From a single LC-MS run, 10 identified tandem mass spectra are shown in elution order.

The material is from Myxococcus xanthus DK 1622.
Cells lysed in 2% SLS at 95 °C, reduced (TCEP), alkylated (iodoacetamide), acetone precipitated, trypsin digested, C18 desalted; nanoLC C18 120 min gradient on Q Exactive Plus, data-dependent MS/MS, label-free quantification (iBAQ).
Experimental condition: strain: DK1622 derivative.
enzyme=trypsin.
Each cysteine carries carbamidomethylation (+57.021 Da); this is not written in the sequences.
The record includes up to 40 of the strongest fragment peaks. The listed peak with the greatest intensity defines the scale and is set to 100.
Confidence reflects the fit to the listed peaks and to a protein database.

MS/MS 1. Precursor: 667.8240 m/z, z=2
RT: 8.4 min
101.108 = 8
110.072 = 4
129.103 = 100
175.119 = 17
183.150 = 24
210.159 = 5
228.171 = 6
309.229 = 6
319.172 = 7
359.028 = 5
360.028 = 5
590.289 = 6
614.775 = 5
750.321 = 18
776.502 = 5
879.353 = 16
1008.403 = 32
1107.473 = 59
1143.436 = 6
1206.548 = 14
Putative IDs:
  KVVEECAAESGR (confident)
Formula: C53H91N17O21S
Backbone bonds with an ion: 8 of 11
Source protein: Glycerol-3-phosphate acyltransferase (MXAN_3288, Q1D786)
Protein positions: 268-279
Assigned peaks:
175.12 y1
319.17 y3
590.29 y6
750.32 y7
879.35 y8
1008.40 y9
1107.47 y10
1206.55 y11
228.17 b2
210.16 b2-H2O
309.23 b3-H2O
101.11 a1

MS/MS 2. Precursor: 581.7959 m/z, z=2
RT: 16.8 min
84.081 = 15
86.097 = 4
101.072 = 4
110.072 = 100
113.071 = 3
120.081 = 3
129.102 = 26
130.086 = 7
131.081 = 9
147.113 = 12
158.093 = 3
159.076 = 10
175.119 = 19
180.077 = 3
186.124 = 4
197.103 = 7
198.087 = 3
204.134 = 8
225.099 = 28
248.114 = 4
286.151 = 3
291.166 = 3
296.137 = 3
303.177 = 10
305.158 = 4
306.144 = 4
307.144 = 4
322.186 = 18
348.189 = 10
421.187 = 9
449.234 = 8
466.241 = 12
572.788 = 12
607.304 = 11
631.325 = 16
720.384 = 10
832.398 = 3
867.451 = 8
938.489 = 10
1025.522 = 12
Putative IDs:
  HSAFLGTTGSGK (confident)
Formula: C50H79N15O17
Backbone bonds with an ion: 10 of 11
Source protein: Helicase HerA central domain-containing protein (MXAN_1591, Q1DBY0)
Protein positions: 769-780
Assigned peaks:
147.11 y1
204.13 y2
291.17 y3
348.19 y4
449.23 y5
607.30 y7
720.38 y8
867.45 y9
938.49 y10
1025.52 y11
225.10 b2
296.14 b3
129.10 y1-H2O
130.09 y1-NH3
186.12 y2-H2O
197.10 a2
572.79 precursor-H2O++
131.08 internal SA-CO
159.08 internal SA
306.14 internal SAF
84.08 immonium K-NH3
86.10 immonium L/I
110.07 immonium H
120.08 immonium F

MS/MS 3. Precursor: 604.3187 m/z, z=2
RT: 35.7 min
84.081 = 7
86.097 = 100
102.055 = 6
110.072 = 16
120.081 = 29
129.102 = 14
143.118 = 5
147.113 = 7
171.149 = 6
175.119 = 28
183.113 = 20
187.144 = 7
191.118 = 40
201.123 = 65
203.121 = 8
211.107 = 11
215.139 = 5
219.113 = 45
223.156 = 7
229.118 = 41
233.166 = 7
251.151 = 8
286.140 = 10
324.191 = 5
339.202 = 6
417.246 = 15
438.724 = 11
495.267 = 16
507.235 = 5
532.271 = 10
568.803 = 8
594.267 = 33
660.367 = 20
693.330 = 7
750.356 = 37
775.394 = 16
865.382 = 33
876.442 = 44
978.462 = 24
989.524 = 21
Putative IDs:
  AFITDKDLER (confident)
Formula: C53H86N14O18
Backbone bonds with an ion: 8 of 9
Source protein: WD domain G-beta repeat/PBS lyase HEAT-like repeat protein (MXAN_0142, Q1DFZ8)
Protein positions: 932-941
Assigned peaks:
175.12 y1
417.25 y3
532.27 y4
660.37 y5
775.39 y6
876.44 y7
438.72 y7++
989.52 y8
495.27 y8++
568.80 y9++
219.11 b2
191.12 a2
187.14 internal IT-CO
215.14 internal IT
84.08 immonium K-NH3
86.10 immonium L/I
102.06 immonium E
120.08 immonium F
Likely interfering peptide: EVLDGVSNSMR (2+), giving b2 229.12, y4 507.24, y5 594.27, y6 693.33, y7 750.36, y8 865.38, y9 978.46

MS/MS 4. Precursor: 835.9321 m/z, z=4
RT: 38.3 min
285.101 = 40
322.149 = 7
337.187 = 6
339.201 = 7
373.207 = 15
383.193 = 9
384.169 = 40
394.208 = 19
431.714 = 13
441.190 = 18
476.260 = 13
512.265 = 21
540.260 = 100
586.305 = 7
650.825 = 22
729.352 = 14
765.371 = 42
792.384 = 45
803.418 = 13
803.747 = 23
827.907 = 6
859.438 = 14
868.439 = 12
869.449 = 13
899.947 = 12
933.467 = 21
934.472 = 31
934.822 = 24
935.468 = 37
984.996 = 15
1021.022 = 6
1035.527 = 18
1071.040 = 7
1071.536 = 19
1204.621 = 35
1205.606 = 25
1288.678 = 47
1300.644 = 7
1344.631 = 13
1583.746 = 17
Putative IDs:
  M(+15.99)HVGVPQPAPAVATVASKPADEPSRPAATGSEAK (fairly confident)
Formula: C143H234N42O48S
Backbone bonds with an ion: 15 of 33
Source protein: Probable cation:acetate symporter ActP (MXAN_5858, Q1D028)
Protein positions: 510-543
Assigned peaks:
586.31 y12++
1300.64 y13
650.83 y13++
1583.75 y16
792.38 y16++
899.95 y18++
935.47 y19++
985.00 y20++
1035.53 y21++
1071.04 y22++
1204.62 y25++
803.42 y25+++
1288.68 y27++
859.44 y27+++
934.47 y29+++
285.10 b2
384.17 b3
441.19 b4
540.26 b5
765.37 b7
383.19 b7++
431.71 b8++
933.47 b9
1021.02 b21++
476.26 b5-CH4SO
512.27 a5
337.19 internal PAPA
339.20 internal APAV
394.21 internal PQPA
803.75 y25+++ isotope

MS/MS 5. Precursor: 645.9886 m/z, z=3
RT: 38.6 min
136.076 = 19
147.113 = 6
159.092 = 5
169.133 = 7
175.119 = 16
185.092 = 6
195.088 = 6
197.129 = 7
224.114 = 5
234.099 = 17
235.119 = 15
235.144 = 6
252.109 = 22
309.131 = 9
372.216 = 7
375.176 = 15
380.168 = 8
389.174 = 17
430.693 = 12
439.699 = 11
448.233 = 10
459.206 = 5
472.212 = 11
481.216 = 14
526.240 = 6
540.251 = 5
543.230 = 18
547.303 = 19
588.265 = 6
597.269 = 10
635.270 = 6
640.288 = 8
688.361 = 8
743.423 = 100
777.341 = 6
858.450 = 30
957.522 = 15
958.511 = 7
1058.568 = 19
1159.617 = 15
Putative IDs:
  GGHGAYPHTTVDPVVMAAR (confident)
Formula: C84H130N26O25S
Backbone bonds with an ion: 13 of 18
Source protein: M20 (Carboxypeptidase Ss1) subfamily protein (MXAN_5097, Q1D272)
Protein positions: 229-247
Assigned peaks:
175.12 y1
448.23 y4
547.30 y5
743.42 y7
372.22 y7++
858.45 y8
957.52 y9
1058.57 y10
1159.62 y11
252.11 b3
309.13 b4
380.17 b5
543.23 b6
640.29 b7
777.34 b8
389.17 b8++
439.70 b9++
597.27 b12++
688.36 y13-H2O++
234.10 b3-H2O
430.69 b9-H2O++
481.22 b10-H2O++
588.27 b12-H2O++
224.11 a3
169.13 internal PV-CO
195.09 internal GH
197.13 internal PV
235.12 internal PH
136.08 immonium Y

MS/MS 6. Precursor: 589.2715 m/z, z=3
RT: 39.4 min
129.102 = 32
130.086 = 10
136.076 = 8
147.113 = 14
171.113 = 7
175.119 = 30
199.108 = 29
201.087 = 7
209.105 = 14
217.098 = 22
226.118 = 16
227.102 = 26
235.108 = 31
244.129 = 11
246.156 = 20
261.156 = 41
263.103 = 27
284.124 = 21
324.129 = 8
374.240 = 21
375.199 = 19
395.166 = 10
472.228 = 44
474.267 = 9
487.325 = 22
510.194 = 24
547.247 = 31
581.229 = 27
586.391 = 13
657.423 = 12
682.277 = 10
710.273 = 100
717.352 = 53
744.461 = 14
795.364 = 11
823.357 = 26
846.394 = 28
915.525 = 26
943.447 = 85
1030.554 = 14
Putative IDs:
  HADADAEIPEGLGDEAR (confident)
Formula: C72H112N22O30
Backbone bonds with an ion: 13 of 16
Source protein: Phosphohistidine phosphatase SixA (MXAN_5338, Q1D1I5)
Protein positions: 8-24
Assigned peaks:
175.12 y1
246.16 y2
375.20 y3
547.25 y5
717.35 y7
846.39 y8
943.45 y9
472.23 y9++
209.11 b2
324.13 b3
395.17 b4
510.19 b5
581.23 b6
710.27 b7
823.36 b8
682.28 a7
795.36 a8
171.11 internal GL
199.11 internal PE-CO
201.09 internal AE
227.10 internal PE
284.12 internal PEG
Likely interfering peptide: FDGNSAVLINK (2+), giving y1 147.11, y2 261.16, b2 263.10, y3 374.24, y4 487.33, y5 586.39, y7 744.46, y9 915.53, y10 1030.55

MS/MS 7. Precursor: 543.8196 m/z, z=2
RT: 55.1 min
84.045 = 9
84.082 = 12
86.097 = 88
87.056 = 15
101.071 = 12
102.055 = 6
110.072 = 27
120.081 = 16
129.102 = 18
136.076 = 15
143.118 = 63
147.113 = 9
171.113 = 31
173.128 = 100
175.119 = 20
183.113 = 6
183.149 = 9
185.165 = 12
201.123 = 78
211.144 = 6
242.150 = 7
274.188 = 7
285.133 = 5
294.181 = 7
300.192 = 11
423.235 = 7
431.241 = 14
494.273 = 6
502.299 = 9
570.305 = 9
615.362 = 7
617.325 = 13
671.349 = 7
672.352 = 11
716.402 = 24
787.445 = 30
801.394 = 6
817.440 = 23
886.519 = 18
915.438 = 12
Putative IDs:
  SLVATALHFK (confident)
Formula: C51H83N13O13
Backbone bonds with an ion: 7 of 9
Source protein: DEAD/DEAH box helicase (MXAN_4573, Q1D3N2)
Protein positions: 70-79
Assigned peaks:
147.11 y1
294.18 y2
431.24 y3
615.36 y5
716.40 y6
787.45 y7
886.52 y8
201.12 b2
300.19 b3
129.10 y1-H2O
183.11 b2-H2O
173.13 a2
143.12 internal VA-CO
171.11 internal VA
285.13 internal HF
423.24 internal TALH
84.08 immonium K-NH3
86.10 immonium L/I
110.07 immonium H
120.08 immonium F

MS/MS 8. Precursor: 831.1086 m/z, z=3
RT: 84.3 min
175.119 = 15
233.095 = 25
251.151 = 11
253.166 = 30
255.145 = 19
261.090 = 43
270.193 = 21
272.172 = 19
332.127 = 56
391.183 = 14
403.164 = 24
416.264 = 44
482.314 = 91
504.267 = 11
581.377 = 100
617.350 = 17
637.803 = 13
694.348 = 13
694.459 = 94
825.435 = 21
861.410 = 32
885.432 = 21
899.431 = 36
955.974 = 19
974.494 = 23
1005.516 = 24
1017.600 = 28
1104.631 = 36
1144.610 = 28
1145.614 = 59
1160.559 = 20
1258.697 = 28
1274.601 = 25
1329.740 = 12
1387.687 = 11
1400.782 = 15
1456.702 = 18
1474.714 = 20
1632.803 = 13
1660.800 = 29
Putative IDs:
  IRPDSYEIGENLSWHIVPLPR (confident)
Formula: C114H175N31O32
Backbone bonds with an ion: 13 of 20
Source protein: Methyl-accepting chemotaxis protein (MCP) signaling domain (MXAN_3453, Q1D6S3)
Protein positions: 158-178
Assigned peaks:
175.12 y1
272.17 y2
581.38 y5
694.46 y6
416.26 y7++
1017.60 y8
1104.63 y9
270.19 b2
861.41 b7
974.49 b8
1160.56 b10
1274.60 b11
637.80 b11++
1387.69 b12
694.35 b12++
1474.71 b13
1660.80 b14
899.43 b15++
955.97 b16++
1005.52 b17++
255.15 y2-NH3
253.17 b2-NH3
1456.70 b13-H2O
1632.80 a14
825.44 precursor-NH3+++
251.15 internal HI

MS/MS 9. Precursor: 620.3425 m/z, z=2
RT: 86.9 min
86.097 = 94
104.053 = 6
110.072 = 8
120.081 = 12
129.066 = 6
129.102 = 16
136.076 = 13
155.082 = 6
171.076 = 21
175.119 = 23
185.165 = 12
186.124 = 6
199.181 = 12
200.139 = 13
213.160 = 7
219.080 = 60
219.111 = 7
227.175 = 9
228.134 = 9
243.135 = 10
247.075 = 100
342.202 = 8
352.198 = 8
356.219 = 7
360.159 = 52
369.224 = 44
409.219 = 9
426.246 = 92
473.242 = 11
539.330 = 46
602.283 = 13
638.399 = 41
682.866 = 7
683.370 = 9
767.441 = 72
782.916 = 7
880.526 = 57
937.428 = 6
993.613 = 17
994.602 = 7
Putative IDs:
  DMLLEVLGPPR (confident)
Formula: C55H94N14O16S
Backbone bonds with an ion: 8 of 10
Source protein: Isoquinoline 1-oxidoreductase, beta subunit (iorB, Q1D2Y3)
Protein positions: 549-559
Assigned peaks:
175.12 y1
369.22 y3
426.25 y4
539.33 y5
638.40 y6
767.44 y7
880.53 y8
993.61 y9
247.08 b2
360.16 b3
473.24 b4
602.28 b5
352.20 y3-NH3
409.22 y4-NH3
219.08 a2
155.08 internal GP
185.17 internal VL-CO
199.18 internal LL-CO
213.16 internal VL
227.18 internal LL
243.14 internal LE
342.20 internal LEV
356.22 internal LLE
86.10 immonium L/I
104.05 immonium M

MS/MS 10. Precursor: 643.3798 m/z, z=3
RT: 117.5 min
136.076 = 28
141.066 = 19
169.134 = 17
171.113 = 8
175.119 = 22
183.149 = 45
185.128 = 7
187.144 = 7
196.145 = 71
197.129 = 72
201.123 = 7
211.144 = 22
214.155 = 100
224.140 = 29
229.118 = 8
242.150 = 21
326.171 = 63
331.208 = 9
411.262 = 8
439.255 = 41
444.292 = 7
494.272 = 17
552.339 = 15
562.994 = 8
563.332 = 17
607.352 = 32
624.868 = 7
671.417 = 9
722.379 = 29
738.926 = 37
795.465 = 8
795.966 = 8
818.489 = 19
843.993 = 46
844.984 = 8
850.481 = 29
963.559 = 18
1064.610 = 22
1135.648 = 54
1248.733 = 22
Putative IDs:
  QLPLDLIATLKDIGVYR (confident)
Formula: C89H150N22O25
Backbone bonds with an ion: 12 of 16
Source protein: Hydroxylase (MXAN_0950, Q1DDR2)
Protein positions: 32-48
Assigned peaks:
175.12 y1
494.27 y4
607.35 y5
722.38 y6
850.48 y7
963.56 y8
1064.61 y9
1135.65 y10
1248.73 y11
624.87 y11++
738.93 y13++
795.47 y14++
843.99 y15++
562.99 y15+++
242.15 b2
224.14 b2-H2O
214.16 a2
171.11 internal IG
183.15 internal LP-CO
185.13 internal IA
201.12 internal LD-CO
211.14 internal LP
229.12 internal LD
326.17 internal PLD
439.26 internal LPLD
552.34 internal PLDLI
136.08 immonium Y
795.97 y14++ isotope
Likely interfering peptide: ADVELGATDQLFNLLVGR (3+), giving y3 331.21, y4 444.29, y6 671.42, y7 818.49